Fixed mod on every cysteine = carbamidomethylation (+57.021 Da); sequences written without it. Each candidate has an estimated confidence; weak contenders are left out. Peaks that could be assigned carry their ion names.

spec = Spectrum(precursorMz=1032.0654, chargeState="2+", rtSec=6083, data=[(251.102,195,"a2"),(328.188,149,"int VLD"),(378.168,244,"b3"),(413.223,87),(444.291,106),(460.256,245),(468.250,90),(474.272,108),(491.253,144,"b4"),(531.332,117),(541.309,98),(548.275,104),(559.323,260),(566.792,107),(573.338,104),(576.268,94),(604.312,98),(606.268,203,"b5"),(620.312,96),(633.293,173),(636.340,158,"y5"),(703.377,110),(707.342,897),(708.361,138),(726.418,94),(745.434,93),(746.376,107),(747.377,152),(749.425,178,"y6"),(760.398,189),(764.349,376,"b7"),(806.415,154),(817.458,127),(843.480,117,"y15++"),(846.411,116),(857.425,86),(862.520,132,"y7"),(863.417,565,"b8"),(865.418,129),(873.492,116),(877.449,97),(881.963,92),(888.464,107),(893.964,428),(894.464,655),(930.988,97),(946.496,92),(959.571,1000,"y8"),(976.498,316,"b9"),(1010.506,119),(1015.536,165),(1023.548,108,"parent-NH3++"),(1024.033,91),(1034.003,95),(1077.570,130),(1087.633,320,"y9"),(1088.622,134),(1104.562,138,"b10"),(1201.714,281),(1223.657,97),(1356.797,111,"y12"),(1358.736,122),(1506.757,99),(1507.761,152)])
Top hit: DYVLDTGVLQPLLNIFSR
Conf.: 0.99
PTMs: none
Calculated mass: 2062.1099 Da
Bonds covered: 11 of 17
Measured neutral mass: 2062.116 Da
Order not shown by the fragments: D1-V3, N14-R18
Likely interfering peptide: GFVVGVSGGIDSALVSTLCAR, 2+, precursor 1033.05. Ions: b5 460.256, b6 559.323, b8 703.377, b9 760.398, b10 873.492, y10 1077.570, b15 1358.736, y15 1506.757

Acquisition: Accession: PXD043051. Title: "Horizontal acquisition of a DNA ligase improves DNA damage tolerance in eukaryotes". The sample originates from Adineta vaga. Conditions of this sample: material: whole animal soluble protein extract. Proteins were cut into peptides with trypsin. Source instrument: timsTOF Pro.